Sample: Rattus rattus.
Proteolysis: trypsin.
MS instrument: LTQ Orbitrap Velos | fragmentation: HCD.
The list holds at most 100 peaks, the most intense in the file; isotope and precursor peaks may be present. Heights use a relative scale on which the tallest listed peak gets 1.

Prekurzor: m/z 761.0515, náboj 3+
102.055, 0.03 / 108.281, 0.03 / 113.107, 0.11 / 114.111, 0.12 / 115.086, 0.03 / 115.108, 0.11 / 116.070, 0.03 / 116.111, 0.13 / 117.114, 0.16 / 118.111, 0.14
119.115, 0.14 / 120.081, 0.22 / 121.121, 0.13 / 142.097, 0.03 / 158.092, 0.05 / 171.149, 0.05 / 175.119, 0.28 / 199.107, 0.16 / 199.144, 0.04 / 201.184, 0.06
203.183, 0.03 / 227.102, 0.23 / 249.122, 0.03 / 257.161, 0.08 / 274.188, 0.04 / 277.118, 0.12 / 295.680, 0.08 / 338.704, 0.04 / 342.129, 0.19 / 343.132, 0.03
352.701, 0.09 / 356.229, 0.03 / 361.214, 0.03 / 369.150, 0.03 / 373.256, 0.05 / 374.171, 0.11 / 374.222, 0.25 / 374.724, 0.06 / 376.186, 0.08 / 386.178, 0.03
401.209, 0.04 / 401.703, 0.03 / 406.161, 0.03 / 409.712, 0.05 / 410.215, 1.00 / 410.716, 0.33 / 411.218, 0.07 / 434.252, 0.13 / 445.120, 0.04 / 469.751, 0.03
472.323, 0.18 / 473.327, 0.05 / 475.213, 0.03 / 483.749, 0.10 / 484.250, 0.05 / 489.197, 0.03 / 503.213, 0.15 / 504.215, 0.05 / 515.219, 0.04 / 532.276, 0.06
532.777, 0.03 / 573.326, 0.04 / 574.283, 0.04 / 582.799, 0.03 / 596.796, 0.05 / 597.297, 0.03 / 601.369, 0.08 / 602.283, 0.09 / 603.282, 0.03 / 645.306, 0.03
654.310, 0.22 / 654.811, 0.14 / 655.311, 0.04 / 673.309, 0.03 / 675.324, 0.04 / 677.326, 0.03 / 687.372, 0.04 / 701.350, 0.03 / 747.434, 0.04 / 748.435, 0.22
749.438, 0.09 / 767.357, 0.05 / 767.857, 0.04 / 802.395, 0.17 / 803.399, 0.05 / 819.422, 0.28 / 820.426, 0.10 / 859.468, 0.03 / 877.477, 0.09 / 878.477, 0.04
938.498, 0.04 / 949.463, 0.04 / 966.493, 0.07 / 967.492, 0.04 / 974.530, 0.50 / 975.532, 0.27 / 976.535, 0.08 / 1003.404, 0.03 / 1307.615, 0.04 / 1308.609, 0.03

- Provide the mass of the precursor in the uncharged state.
  The m/z less the proton mass (1.00728), all multiplied by 3, is 2280.133 Da.

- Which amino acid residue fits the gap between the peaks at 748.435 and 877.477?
  The observed gap, 129.042, agrees with the residue mass of glutamate (E), 129.043.

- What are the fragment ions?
  y1 175.12, y2 274.19, y3 373.26, y4 472.32, y5 601.37, y6 748.44, y7 877.48, y8 974.53, b1 434.25, b2²⁺ 295.68, b3²⁺ 352.70, b4 819.42, b4²⁺ 410.22, b5 966.49, b5²⁺ 483.75, b6²⁺ 532.28, b7²⁺ 596.80, b8 1307.62, b8²⁺ 654.31, b10²⁺ 767.36, y1-NH3 158.09, y2-NH3 257.16, y3-NH3 356.23, y7-H2O 859.47, b2-NH3 573.33, b3-NH3 687.37, b4-NH3 802.40, b4-H2O²⁺ 401.21, b4-NH3²⁺ 401.70, b5-NH3 949.46, b8-H2O²⁺ 645.31, a5 938.50, internal VV-CO 171.15, internal PE-CO 199.11, internal VV 199.14, internal PE 227.10, internal EF-CO 249.12, internal EF 277.12, internal PED 342.13, internal FPE 374.17, internal FEV 376.19, internal RND 386.18, internal EFE 406.16, internal DFPE 489.20, internal PEFE 503.21, internal PEFEV 602.28, internal PEFEVV 701.35, imm(E) 102.06, reporter ion 113.11, reporter ion 114.11, reporter ion 115.11, reporter ion 116.11, reporter ion 117.11, reporter ion 118.11, reporter ion 119.12, reporter ion 121.12, internal PED isotope 343.13, b4²⁺ isotope 410.72, b4²⁺ 2nd isotope 411.22, y4 isotope 473.33, b5²⁺ isotope 484.25, internal PEFE isotope 504.22, b6²⁺ isotope 532.78, b7²⁺ isotope 597.30, internal PEFEV isotope 603.28, b8²⁺ isotope 654.81, b8²⁺ 2nd isotope 655.31, y6 isotope 749.44, b10²⁺ isotope 767.86, b4-NH3 isotope 803.40, b4 isotope 820.43, y7 isotope 878.48, b5 isotope 967.49, y8 isotope 975.53, y8 2nd isotope 976.54, b8 isotope 1308.61

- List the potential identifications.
  [+304.2054]-ERNDFPEDPEFEVVVR - 0.99

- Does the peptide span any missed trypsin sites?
  1, after R2.

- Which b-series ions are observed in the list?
  b1, b2, b3, b4, b5, b6, b7, b8 and b10.

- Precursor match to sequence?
  The calculated m/z equals 761.0516; accordingly, the error equals -0.1 ppm.

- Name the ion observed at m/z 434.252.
  The ion b1 gives the peak at m/z 434.252; it corresponds to the first residue (E), charge 1+.